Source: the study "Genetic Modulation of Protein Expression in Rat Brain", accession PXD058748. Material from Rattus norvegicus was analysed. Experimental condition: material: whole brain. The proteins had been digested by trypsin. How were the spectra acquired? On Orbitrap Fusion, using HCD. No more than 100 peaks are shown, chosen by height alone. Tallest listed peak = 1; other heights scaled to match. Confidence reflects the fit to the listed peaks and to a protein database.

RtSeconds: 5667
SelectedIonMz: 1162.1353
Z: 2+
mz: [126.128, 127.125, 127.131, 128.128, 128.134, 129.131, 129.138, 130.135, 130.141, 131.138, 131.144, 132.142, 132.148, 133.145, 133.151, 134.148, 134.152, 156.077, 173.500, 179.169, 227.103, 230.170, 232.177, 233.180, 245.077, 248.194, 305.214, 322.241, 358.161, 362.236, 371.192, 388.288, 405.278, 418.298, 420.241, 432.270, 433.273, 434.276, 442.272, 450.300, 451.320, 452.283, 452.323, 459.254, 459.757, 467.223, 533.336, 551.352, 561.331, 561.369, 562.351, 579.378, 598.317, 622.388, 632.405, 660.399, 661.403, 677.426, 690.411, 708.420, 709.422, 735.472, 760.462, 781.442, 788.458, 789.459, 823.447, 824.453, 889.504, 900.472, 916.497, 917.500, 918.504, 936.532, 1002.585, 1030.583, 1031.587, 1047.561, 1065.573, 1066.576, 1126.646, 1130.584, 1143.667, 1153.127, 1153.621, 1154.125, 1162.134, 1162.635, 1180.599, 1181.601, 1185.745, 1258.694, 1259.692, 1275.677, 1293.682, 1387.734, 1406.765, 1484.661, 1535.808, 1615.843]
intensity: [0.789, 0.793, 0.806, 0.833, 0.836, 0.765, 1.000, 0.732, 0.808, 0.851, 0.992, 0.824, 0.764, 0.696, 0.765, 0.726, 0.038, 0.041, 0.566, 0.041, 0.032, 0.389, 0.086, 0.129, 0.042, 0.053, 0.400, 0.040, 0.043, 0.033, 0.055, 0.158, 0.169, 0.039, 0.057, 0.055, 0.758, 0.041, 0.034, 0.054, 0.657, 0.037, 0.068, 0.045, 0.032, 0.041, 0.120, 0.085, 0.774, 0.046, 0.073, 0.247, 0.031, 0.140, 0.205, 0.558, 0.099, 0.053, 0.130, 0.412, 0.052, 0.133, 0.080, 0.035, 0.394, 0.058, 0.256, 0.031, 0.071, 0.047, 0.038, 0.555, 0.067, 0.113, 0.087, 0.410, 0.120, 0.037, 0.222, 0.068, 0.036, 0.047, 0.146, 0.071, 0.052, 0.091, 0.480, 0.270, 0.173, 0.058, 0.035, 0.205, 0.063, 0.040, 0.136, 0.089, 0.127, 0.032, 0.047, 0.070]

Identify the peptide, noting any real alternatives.
(+304.21)-QQVQELLDELDEQK(+304.21)
ID confidence: 99%

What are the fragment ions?
126.128 tag reporter, 127.125 tag reporter, 127.131 tag reporter, 128.128 tag reporter, 128.134 tag reporter, 129.131 tag reporter, 129.138 tag reporter, 130.135 tag reporter, 130.141 tag reporter, 131.138 tag reporter, 131.144 tag reporter, 132.142 tag reporter, 132.148 tag reporter, 133.145 tag reporter, 133.151 tag reporter, 134.148 tag reporter, 134.152 tag reporter, 245.077 int(DE), 305.214 cleaved tag, 358.161 int(LDE), 371.192 int(QEL), 405.278 a1, 433.273 b1, 434.276 b1 iso1, 451.320 y1, 452.323 y1 iso1, 533.336 a2, 561.331 b2, 561.369 y2-H2O, 562.351 y2-NH3, 579.378 y2, 632.405 a3, 660.399 b3, 661.403 b3 iso1, 690.411 y3-H2O, 708.420 y3, 709.422 y3 iso1, 760.462 a4, 788.458 b4, 789.459 b4 iso1, 823.447 y4, 824.453 y4 iso1, 889.504 a5, 900.472 b5-NH3, 917.500 b5, 918.504 b5 iso1, 936.532 y5, 1002.585 a6, 1030.583 b6, 1031.587 b6 iso1, 1047.561 y6-H2O, 1065.573 y6, 1066.576 y6 iso1, 1126.646 b7-NH3, 1143.667 b7, 1153.127 parent-H2O++, 1153.621 parent-H2O++ iso1, 1154.125 parent-H2O++ iso2, 1162.134 parent++, 1162.635 parent++ iso1, 1180.599 y7, 1181.601 y7 iso1, 1258.694 b8, 1259.692 b8 iso1, 1275.677 y8-H2O, 1293.682 y8, 1387.734 b9, 1406.765 y9, 1535.808 y10, 1615.843 b11

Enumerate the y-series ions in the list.
y1, y2, y3, y4, y5, y6, y7, y8, y9 and y10.

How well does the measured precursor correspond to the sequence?
The computed m/z is 1162.1355; the error is therefore -0.2 ppm.